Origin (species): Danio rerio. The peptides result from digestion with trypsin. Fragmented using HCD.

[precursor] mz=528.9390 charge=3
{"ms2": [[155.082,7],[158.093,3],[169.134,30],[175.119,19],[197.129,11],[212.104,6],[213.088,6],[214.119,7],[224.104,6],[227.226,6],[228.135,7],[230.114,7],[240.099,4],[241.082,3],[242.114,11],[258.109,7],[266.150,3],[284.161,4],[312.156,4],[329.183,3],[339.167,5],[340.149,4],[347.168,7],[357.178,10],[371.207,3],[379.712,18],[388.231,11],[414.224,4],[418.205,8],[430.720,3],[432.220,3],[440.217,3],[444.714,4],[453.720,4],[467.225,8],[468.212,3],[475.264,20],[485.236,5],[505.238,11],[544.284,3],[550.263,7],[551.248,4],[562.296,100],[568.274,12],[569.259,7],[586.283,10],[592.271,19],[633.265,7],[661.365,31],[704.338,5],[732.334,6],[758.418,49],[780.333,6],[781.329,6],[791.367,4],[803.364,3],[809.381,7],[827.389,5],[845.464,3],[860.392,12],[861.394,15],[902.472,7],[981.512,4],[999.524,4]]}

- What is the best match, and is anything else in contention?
  QEVQTPGSPVSSGGVR
How sure: firm

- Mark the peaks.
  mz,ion
562.296,y6
758.418,y8
661.365,y7
169.134,internal PV-CO
475.264,y5
175.119,y1
379.712,y8(2+)
568.274,b5-H2O
197.129,internal PV
242.114,internal PGS
388.231,y4
586.283,b5
357.178,b3
467.225,b4-H2O
258.109,b2
214.119,internal GGV
809.381,b8-H2O
569.259,b5-NH3
902.472,y10
155.082,internal PG
230.114,a2
228.135,internal VQ
224.104,internal PGS-H2O
485.236,b4
339.167,b3-H2O
827.389,b8
981.512,y11-H2O
284.161,internal SPV
414.224,y9-H2O(2+)
999.524,y11
340.149,b3-NH3
240.099,b2-H2O
371.207,y4-NH3
544.284,y6-H2O
241.082,b2-NH3
158.093,y1-NH3
468.212,b4-NH3
329.183,a3
266.150,internal SPV-H2O

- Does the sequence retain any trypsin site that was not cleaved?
  Count: 0.

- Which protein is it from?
  Zygote arrest protein 1 (zar1, Q7T3T8), residues 111 to 126.

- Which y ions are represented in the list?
  y1, y4, y5, y6, y7, y8, y10 and y11.